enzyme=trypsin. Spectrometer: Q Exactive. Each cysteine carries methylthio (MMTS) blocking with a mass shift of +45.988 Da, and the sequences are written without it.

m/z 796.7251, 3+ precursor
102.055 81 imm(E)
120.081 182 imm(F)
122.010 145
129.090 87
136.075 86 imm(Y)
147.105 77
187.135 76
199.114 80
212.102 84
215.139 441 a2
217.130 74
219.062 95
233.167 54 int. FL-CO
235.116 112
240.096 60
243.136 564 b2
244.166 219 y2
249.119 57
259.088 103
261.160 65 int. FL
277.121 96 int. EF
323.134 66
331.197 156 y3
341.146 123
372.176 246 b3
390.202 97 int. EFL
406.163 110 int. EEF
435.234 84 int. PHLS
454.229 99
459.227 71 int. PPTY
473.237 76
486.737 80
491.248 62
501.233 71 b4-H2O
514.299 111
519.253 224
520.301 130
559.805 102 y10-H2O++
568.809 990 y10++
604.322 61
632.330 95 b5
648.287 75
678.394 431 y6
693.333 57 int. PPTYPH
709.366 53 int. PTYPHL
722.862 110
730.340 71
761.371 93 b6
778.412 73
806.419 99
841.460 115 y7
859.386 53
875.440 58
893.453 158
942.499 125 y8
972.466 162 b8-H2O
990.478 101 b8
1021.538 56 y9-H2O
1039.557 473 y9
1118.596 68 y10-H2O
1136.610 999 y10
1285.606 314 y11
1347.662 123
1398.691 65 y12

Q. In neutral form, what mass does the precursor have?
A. Computed: 2387.153 Da. Method: (m/z − 1.00728) × 3.

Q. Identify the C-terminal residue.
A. Lysine (K).

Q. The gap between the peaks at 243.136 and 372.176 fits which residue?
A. A gap of 129.040 fits glutamate (E), residue mass 129.043.

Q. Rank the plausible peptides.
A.
- IEEFLEQTLCPPTYPHLSPK - 0.99